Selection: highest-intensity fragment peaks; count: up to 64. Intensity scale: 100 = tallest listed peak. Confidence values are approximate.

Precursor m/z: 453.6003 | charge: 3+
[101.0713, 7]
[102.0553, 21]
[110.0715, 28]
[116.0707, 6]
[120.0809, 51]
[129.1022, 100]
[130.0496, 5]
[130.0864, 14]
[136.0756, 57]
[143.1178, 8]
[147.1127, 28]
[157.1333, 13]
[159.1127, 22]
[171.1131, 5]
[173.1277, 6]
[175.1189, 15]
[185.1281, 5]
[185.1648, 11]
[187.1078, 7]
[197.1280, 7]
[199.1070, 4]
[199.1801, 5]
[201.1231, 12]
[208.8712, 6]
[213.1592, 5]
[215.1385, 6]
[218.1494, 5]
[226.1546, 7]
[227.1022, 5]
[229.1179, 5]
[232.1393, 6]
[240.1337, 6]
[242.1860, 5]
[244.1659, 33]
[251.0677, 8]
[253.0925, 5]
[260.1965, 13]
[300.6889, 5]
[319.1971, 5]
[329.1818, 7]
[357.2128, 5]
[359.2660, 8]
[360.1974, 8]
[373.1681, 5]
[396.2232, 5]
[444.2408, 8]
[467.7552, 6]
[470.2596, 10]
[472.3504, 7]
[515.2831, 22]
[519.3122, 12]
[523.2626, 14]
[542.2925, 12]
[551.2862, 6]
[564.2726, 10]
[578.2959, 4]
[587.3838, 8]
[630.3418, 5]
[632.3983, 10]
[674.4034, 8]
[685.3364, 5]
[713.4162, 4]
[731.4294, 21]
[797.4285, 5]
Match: SVKEALGSDIVLK
Est. probability: 0.99
Mods: none
Matched intensity: 40%
Bond coverage: 10 of 12
Measured neutral mass: 1357.779 Da
Residues whose order the peaks leave open: S1-V2, K3-E4
Identified fragments: 102.0553: immonium E, 129.1022: y_1-H2O, 130.0864: y_1-NH3, 147.1127: y_1, 159.1127: a_2, 187.1078: b_2, 242.1860: y_2-H2O, 260.1965: y_2, 329.1818: internal-KEA, 357.2128: y_7-H2O^2, 359.2660: y_3, 444.2408: b_4, 472.3504: y_4, 515.2831: b_5, 587.3838: y_5, 674.4034: y_6, 713.4162: y_7-H2O, 731.4294: y_7

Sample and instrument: The sample was taken from Pocillopora acuta. Recorded for this sample: material: whole larvae (pool of 10); time: planula larva. The protease used was trypsin. Fragment spectra were generated by HCD and measured on Q Exactive HF.